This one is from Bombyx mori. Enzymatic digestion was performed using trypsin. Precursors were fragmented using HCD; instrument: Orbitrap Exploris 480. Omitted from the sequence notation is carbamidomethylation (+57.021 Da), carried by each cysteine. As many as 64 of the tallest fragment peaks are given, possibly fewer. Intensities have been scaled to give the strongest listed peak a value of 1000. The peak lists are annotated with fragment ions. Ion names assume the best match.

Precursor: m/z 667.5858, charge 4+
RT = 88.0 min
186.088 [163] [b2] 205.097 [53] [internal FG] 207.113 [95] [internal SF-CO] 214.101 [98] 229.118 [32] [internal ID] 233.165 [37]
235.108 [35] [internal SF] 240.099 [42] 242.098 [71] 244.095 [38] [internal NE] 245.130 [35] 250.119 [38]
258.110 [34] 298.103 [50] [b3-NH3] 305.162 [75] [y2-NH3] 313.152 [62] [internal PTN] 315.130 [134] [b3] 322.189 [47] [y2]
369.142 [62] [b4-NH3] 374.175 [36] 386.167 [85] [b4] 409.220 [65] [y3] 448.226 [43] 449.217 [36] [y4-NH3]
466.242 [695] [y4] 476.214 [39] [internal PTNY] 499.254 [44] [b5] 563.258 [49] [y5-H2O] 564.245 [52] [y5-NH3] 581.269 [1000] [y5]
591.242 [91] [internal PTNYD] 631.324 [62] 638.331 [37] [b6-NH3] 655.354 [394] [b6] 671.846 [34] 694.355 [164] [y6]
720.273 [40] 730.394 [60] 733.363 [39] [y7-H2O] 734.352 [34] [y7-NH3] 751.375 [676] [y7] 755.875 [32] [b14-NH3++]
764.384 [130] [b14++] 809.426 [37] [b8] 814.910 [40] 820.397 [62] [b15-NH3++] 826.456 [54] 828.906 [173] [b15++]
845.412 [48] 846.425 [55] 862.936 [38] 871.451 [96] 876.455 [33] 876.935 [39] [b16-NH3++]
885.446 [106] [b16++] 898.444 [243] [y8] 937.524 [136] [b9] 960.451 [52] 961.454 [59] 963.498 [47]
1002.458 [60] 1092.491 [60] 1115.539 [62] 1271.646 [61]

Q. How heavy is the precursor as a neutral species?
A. Taking the proton mass 1.00728 off the m/z and then multiplying by 4 gives 2666.314 Da.

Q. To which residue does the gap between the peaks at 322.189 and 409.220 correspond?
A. A difference of 87.031 is observed; it matches serine (S), residue mass 87.032.

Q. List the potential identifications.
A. ANEALRPGKPTNYDELFGIDGSFR
Assignment confidence: 0.99
Not ruled out: none

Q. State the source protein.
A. CRAL-TRIO domain-containing protein (A0A8R2AJ51), residues 278 to 301.

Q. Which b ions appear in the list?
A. b2, b3, b4, b5, b6, b8, b9, b14, b15 and b16.

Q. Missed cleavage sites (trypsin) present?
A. Missed cleavages: none.

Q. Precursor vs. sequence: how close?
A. The expected m/z is 667.5845, making the error +2.0 ppm.